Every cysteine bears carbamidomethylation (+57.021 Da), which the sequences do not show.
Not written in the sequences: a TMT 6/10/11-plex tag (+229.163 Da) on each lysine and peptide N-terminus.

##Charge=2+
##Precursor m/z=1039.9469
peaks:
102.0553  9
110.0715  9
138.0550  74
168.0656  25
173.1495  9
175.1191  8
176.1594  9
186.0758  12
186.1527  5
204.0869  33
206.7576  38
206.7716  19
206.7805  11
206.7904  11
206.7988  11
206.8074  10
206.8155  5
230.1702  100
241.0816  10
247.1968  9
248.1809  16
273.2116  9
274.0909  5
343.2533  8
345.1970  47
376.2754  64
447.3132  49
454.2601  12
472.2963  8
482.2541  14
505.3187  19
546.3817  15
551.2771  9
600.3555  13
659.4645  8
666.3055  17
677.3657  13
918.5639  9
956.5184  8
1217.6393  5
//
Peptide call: DHS[Phospho]DS[Phospho]DDQMLVAK
Match confidence: 0.99
Modifications: phosphorylation on S3 and phosphorylation on S5 | Elemental formula: C74[13C]8H135N19[15N]2O35P2S | Mass error: -2.0 ppm | Share of listed intensity explained: 47% | From protein: G patch domain-containing protein 2 (GPATCH2, Q9NW75) | Protein positions: 113-125 | Species: Homo sapiens | Precursor neutral mass: 2077.879 Da
What each peak is: H immonium 110.0715; cleaved tag 230.1702; b1 345.1970; y1 376.2754; y2 447.3132; a2 454.2601; b2 482.2541; y3 546.3817; b3-H3PO4 551.2771; y4 659.4645; b4-H3PO4 666.3055; y6 918.5639; y9-H3PO4 1217.6393

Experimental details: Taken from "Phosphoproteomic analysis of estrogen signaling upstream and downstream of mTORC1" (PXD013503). The sample was prepared from Homo sapiens. Experimental condition: strain: MCF-7; material: cells; mixed conditions: estrogen; estrogen plus rapamycin. The spectra were recorded on Q Exactive.